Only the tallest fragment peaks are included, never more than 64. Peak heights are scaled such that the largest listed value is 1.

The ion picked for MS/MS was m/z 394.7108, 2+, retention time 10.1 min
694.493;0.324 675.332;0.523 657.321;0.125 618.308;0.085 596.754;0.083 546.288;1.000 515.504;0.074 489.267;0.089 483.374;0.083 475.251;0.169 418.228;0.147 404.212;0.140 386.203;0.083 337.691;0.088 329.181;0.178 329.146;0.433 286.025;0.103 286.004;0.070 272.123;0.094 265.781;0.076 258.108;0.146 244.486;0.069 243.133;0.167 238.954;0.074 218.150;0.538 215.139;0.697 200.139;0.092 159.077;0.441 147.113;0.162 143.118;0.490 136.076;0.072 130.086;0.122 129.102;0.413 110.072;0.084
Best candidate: LEAAE[Carbamidomethyl]AK (confidence 90%)
Mods: carbamidomethylation on E5; Chemical formula: C33H57N9O13; Calculated mass: 787.4076 Da; Intensity explained: 65%; Bonds covered: 6 of 6
Peak identities:
y1	147.113
y2	218.150
y3	404.212
y4	475.251
y5	546.288
y6	675.332
b2	243.133
y1-H2O	129.102
y1-NH3	130.086
y2-H2O	200.139
y3-H2O	386.203
y6-H2O	657.321
a2	215.139
internal AE[Carbamidomethyl]	258.108
internal EAA	272.123
internal AAE[Carbamidomethyl]	329.146

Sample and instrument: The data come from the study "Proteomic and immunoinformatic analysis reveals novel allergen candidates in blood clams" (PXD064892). Digest: trypsin. The spectra were recorded on Orbitrap Exploris 240.